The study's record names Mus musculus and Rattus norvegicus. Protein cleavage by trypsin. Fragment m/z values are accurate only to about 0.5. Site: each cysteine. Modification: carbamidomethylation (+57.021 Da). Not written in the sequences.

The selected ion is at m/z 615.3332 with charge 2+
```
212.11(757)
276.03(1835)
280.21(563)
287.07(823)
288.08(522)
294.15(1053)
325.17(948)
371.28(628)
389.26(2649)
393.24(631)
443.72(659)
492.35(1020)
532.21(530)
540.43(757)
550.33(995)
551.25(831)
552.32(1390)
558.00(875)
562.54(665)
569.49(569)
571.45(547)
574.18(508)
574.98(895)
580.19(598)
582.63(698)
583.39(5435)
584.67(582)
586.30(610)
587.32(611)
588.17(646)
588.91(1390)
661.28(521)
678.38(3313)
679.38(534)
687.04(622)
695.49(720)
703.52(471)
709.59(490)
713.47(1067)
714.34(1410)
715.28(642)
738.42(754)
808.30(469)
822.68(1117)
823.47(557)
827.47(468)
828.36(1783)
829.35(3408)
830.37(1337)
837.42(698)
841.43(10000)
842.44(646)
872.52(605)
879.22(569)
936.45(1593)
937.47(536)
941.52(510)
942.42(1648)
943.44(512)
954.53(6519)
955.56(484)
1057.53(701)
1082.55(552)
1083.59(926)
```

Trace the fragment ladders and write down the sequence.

A neutral mass of 1228.652 Da follows from the precursor at m/z 615.3332 with charge 2+.

Here is the y series, read from the C-terminus and starting from water plus a proton (19.018):
y2 294.15: +275.13 = maybe C(+57.02) + D, or F + K/Q, or K/Q + M(+15.99); order not shown
y3 393.24: +99.09 = V
y4 492.35: +99.11 = V
y? 678.38: +186.03 = maybe W, or A + D, or E + G, or S + V; order not shown
y? 841.43: +163.05 = Y
y? 954.53: +113.10 = L/I
y? 1082.55: +128.02 = K/Q
Difference between MH+ and the last y ion: 147.11 = maybe F, or M(+15.99)

For the b series, read from the N-terminus and start from a proton (1.007):
b2 276.03: +275.02 = maybe C(+57.02) + D, or F + K/Q, or K/Q + M(+15.99); order not shown
b3 389.26: +113.23 = L/I
b4 552.32: +163.06 = Y
b? 738.42: +186.10 = maybe W, or A + D, or E + G, or S + V; order not shown
b? 837.42: +99.00 = V
b? 936.45: +99.03 = V
b? 1083.59: +147.14 = F
The gap from the last b ion to the whole peptide (MH+, less water) is 128.06, which corresponds to K/Q

What the steps support is [147.11](K/Q)LY[186.10]VVF(K/Q); they leave the rest open. Each L may be isoleucine.

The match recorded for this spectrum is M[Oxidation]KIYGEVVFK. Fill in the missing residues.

- M[Oxidation]: calculated 147.035, observed 147.11
- GE: calculated 186.064, observed 186.10
The whole peptide comes to 1228.653 Da, against 1228.652 measured.

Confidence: 99%
Explained peaks: 294.15 [y2], 393.24 [y3], 492.35 [y4], 678.38 [y6], 841.43 [y7], 954.53 [y8], 1082.55 [y9], 276.03 [b2], 389.26 [b3], 552.32 [b4], 738.42 [b6], 837.42 [b7], 936.45 [b8], 1083.59 [b9], 661.28 [y6-NH3], 371.28 [b3-H2O], 679.38 [y6 iso1], 842.44 [y7 iso1], 955.56 [y8 iso1]